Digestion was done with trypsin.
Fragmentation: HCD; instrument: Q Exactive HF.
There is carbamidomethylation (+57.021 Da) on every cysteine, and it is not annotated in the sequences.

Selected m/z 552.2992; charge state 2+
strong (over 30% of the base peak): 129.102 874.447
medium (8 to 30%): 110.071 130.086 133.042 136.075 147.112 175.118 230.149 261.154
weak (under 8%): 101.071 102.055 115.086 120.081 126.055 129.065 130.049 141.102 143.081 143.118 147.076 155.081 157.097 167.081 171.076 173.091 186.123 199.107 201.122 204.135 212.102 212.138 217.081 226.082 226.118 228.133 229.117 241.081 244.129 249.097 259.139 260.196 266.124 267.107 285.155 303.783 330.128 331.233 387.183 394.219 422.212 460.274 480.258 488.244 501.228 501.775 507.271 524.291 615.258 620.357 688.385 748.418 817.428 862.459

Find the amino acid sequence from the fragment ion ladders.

The 2+ precursor at m/z 552.2992 corresponds to a neutral mass of 1102.584 Da.

y series, C-terminal residue first, counted from water plus a proton (19.018):
y1 147.112: +128.094 = K
y2 260.196: +113.084 = L/I
y3 331.233: +71.037 = A
y4 460.274: +129.041 = E
y6 688.385: +228.111 = maybe D + L/I, or E + V, or M + P; order not shown
y7 817.428: +129.043 = E
y8 874.447: +57.019 = G
How far from the last y ion to MH+? 229.14 = maybe K + T; order not shown

Result: [229.14]GE[228.111]EALK, incomplete where a mass is shown. Leu and Ile weigh the same, so both are written L.

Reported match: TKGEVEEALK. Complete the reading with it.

229.14: TK, 229.143 by calculation
228.111: VE, 228.111 by calculation
The whole peptide comes to 1102.587 Da, against 1102.584 measured.

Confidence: almost certain, 99%
Peak annotations: 147.112 y1+; 260.196 y2+; 331.233 y3+; 460.274 y4+; 688.385 y6+; 817.428 y7+; 874.447 y8+; 501.775 y9++; 230.149 b2+; 387.183 b7++; 129.102 y1-H2O+; 130.086 y1-NH3+; 212.138 b2-H2O+; 330.128 internal EEA; 102.055 Imm-E